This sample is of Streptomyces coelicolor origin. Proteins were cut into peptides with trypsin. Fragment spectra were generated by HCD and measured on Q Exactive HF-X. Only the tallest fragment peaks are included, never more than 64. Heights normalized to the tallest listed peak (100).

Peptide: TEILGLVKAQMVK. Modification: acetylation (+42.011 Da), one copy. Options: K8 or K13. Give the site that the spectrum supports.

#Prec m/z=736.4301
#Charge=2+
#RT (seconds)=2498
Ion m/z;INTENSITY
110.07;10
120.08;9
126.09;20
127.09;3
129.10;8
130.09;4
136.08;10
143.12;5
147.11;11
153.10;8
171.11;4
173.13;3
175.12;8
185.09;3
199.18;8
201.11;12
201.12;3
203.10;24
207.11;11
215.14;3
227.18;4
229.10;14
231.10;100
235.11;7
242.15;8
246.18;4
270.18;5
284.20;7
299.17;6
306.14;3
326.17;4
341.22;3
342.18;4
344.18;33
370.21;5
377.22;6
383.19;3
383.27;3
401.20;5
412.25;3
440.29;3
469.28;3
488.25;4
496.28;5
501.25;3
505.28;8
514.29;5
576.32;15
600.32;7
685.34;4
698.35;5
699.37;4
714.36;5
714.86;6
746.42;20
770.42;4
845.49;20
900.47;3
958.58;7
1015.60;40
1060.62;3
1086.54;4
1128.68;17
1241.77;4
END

The modified residue is K8: TEILGLVK(ac)AQMVK. Supporting ion data: y(1)+ at 147.11, y(4)+ at 505.28 and y(5)+ at 576.32. Fit: K8, not K13.

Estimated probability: 0.99
Fragment annotation:
126.09	immonium K(ac)-NH3
129.10	y(1)-H2O+
130.09	y(1)-NH3+
143.12	immonium K(ac)
147.11	y(1)+
171.11	LG internal
199.18	IL-CO internal
203.10	a(2)+
227.18	IL internal
231.10	b(2)+
242.15	K(ac)A internal
246.18	y(2)+
270.18	VK(ac) internal
284.20	ILG internal
326.17	b(3)-H2O+
341.22	VK(ac)A internal
344.18	b(3)+
370.21	K(ac)AQ internal
377.22	y(3)+
383.27	LVK(ac) internal
440.29	GLVK(ac) internal
469.28	VK(ac)AQ internal
488.25	y(4)-NH3+
496.28	b(5)-H2O+
501.25	K(ac)AQM internal
505.28	y(4)+
514.29	b(5)+
576.32	y(5)+
746.42	y(6)+
845.49	y(7)+
958.58	y(8)+
1015.60	y(9)+
1128.68	y(10)+
1241.77	y(11)+